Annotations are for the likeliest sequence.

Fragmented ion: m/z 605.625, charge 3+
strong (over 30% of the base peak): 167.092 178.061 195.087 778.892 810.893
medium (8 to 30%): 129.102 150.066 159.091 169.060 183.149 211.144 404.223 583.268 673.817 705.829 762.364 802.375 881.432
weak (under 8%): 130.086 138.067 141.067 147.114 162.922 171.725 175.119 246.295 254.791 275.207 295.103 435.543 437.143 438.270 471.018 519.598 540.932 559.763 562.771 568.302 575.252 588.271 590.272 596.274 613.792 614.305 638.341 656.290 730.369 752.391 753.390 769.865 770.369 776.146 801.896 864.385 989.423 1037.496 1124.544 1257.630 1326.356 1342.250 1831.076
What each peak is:
175.12,y1
656.29,y11 2+
705.83,y12 2+
810.89,y14 2+
540.93,y14 3+
195.09,b2
1037.50,b10
778.89,y14-CH4SO 2+
802.38,y14-NH3 2+
167.09,a2
Likeliest peptide: GHPIVEEAGFENM[+15.9949]RGR
Probability correct: 0.90
Elemental formula: C76H119N25O25S
Explained intensity: 50%
From protein: NAD-disulfide oxidoreductase (BATR1942_13880, A0ABM5M0M1)
Protein positions: 268-283
Measured neutral mass: 1813.853 Da
Order not shown by the fragments: G1-H2, P3-I4, E6-F10, E11-G15

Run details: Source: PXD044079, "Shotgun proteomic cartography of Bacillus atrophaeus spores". Source species: Bacillus atrophaeus ATCC 9372. Experimental condition: strain: ATCC 9372; material: spores; extract: SDS-PAGE single band, trypsin digest. Peptides were produced with trypsin as the protease. Analysis was carried out on Q Exactive HF.